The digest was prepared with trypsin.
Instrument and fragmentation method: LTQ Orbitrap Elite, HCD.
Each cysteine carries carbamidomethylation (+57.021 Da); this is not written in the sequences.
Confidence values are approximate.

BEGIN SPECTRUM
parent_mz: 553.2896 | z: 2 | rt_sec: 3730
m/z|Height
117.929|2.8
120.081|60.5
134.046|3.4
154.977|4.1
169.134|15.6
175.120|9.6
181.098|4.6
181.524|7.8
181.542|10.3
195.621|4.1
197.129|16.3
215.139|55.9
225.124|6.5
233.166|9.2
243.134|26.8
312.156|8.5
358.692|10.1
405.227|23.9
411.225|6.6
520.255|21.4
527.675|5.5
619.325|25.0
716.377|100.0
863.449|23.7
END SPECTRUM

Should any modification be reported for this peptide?
No.

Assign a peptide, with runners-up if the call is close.
ELFPVDVMR, high

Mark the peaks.
175.120	y1
405.227	y3
520.255	y4
619.325	y5
716.377	y6
358.692	y6++
863.449	y7
243.134	b2
225.124	b2-H2O
215.139	a2
169.134	int. PV-CO
197.129	int. PV
312.156	int. PVD
411.225	int. PVDV
120.081	F immonium